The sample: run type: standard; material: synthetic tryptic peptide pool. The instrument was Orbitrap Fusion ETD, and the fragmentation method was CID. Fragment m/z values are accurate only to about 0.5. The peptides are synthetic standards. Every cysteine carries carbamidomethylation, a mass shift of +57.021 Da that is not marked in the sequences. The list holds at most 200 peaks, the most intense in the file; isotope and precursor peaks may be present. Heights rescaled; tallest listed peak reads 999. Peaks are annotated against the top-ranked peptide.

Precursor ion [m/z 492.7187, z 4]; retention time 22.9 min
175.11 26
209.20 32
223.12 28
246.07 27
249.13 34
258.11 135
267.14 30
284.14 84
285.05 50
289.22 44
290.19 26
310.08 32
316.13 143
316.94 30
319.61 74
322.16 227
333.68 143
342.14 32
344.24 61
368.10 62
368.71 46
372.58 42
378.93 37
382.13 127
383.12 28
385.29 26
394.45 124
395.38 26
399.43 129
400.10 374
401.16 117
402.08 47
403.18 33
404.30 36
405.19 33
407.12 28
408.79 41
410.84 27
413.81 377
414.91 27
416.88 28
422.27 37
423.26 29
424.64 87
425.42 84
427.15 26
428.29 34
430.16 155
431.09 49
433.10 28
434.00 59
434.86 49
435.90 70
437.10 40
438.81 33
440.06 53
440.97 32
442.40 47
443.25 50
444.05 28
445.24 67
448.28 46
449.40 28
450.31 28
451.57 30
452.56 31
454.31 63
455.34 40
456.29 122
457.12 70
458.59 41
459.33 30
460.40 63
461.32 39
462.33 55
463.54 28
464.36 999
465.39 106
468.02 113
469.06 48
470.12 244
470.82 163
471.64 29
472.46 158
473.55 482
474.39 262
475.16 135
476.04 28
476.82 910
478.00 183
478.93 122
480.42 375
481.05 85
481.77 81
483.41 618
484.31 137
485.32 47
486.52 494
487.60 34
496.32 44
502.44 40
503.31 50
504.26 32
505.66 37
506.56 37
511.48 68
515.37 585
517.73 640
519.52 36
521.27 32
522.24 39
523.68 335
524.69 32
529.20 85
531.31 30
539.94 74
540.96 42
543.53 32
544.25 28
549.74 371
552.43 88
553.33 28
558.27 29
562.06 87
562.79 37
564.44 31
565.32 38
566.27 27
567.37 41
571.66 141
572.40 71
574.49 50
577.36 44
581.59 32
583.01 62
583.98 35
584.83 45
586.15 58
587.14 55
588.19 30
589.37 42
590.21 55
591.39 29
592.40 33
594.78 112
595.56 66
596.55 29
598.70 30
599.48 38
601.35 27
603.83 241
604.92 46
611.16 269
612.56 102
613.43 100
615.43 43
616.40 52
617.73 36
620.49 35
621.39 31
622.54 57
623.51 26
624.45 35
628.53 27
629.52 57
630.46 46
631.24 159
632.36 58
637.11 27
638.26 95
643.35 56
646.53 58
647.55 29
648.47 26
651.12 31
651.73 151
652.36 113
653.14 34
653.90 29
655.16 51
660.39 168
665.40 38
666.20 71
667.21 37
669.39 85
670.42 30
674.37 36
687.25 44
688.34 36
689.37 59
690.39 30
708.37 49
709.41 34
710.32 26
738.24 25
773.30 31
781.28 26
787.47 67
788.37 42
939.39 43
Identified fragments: 175.11 is y1 +R, 322.16 is y2 +M[Oxidation], 631.24 is y5 +HGD, 316.13 is y5(2+), 515.37 is y9(2+), 571.66 is y10(2+) +L, 651.73 is y11(2+) +C, 523.68 is y13(3+) +EH, 611.16 is y15(3+) +FD, 400.10 is b3 +HFD, 529.20 is b4 +E, 666.20 is b5 +H, 333.68 is b5(2+), 413.81 is b6(2+) +C, 939.39 is b7 +L, 470.12 is b7(2+), 669.39 is b11(2+), 549.74 is b14(3+) +HGD, 382.13 is b3-H2O, 603.83 is b10-H2O(2+), 660.39 is b11-H2O(2+), 638.26 is a5, 562.06 is y14(3+) or b9(2+), 383.12 is b3-H2O+i, 401.16 is b3+i, 632.36 is y5+i, 667.21 is b5+i
Candidate: HFDEHCLPSTIHGDM[Oxidation]R [98%]
Theoretical neutral mass: 1966.8414 Da